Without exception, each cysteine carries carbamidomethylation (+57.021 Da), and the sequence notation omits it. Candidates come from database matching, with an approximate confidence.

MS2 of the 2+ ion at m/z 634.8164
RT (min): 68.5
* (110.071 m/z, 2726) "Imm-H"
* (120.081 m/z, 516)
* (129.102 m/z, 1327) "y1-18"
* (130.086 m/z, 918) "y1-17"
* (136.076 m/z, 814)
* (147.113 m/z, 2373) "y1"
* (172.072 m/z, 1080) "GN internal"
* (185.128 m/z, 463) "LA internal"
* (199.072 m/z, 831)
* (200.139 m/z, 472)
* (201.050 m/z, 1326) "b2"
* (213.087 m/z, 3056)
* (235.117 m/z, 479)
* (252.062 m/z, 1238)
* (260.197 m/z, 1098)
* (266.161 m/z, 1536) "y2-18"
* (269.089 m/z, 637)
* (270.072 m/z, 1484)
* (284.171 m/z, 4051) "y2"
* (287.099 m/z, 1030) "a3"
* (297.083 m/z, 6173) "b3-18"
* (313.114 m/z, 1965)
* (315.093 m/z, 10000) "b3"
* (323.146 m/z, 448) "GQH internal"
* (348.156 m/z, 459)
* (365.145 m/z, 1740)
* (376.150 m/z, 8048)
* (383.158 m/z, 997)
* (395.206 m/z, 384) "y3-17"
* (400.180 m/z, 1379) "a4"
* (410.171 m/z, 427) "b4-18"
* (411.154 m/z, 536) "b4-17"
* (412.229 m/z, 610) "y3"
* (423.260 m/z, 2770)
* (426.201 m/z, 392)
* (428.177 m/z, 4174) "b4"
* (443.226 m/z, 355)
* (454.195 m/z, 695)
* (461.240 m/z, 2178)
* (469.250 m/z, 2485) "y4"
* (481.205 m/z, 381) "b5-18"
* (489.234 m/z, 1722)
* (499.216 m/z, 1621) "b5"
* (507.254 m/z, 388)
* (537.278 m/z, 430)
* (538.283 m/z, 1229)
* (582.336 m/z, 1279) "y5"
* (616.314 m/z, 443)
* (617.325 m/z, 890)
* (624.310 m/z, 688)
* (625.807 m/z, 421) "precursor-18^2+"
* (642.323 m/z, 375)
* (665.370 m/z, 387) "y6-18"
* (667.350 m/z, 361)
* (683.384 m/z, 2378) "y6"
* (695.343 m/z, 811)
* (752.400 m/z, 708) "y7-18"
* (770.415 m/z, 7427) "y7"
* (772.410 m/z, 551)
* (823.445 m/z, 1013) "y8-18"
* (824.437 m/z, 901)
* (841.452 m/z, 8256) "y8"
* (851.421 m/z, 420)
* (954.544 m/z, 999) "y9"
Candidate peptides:
* (+27.99)-DGNLASTLGQHK	fairly confident
Modified residues: formylation on the N-terminus | Calculated mass: 1267.6157 Da | Precursor mass error: +2.0 ppm | Intensity explained: 63% | Backbone bonds with an ion: 10 of 11 | Neutral mass: 1267.618 Da | Residues whose order the peaks leave open: D1-G2

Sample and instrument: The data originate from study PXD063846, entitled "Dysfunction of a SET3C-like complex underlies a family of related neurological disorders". Organism of origin: Mus musculus. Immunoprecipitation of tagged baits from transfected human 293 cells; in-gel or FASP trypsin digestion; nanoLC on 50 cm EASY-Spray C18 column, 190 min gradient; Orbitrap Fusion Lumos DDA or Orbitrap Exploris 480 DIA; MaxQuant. The sample: strain: Flp-In T-REx 293; material: cells; genotype: TBLR1 knockout; treatment: bait: wild-type TBLR1-mCherry. The enzyme used for digestion was trypsin. The fragmentation method was HCD.